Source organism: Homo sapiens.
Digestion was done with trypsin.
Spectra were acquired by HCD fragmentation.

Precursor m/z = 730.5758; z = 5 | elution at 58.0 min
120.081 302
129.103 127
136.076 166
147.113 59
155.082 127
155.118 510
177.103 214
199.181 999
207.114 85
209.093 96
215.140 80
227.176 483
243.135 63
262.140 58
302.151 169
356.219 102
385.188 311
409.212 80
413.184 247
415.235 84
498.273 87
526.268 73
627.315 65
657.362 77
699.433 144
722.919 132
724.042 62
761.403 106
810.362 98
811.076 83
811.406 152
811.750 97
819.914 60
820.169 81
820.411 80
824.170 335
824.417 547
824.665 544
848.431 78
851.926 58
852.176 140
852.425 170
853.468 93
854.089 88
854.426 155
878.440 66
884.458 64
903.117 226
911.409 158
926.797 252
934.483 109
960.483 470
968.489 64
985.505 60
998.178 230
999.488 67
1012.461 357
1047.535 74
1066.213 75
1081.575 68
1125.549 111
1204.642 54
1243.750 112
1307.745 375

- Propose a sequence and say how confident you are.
  LIEPGFLTAFEYSEKRKMVFHITTGSQEFDK
P(correct): 99%

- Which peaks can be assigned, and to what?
  120.081 -> imm(F), 129.103 -> y1-H2O, 136.076 -> imm(Y), 147.113 -> y1, 155.082 -> PG internal, 199.181 -> a2, 215.140 -> LT internal, 227.176 -> b2, 243.135 -> IE internal, 262.140 -> y2, 302.151 -> PGF internal, 356.219 -> b3, 409.212 -> y3, 415.235 -> PGFL internal, 657.362 -> b6, 810.362 -> y7, 811.076 -> y20 3+, 811.406 -> y20 3+ 13C, 854.089 -> y21 3+, 854.426 -> b15-H2O 2+, 903.117 -> y22 3+, 911.409 -> y8, 926.797 -> y23 3+, 960.483 -> y24 3+, 998.178 -> y25 3+, 1012.461 -> y9, 1066.213 -> y27 3+, 1125.549 -> y10

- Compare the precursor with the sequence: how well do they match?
  By calculation the m/z is 730.5740, which means an error of +2.5 ppm.

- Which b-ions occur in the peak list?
  b2, b3 and b6.

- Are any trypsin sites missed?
  missed=3; after K15, R16 and K17.

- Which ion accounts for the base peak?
  m/z 199.181 is a2: the first 2 residues (LI), charge 1+, minus CO.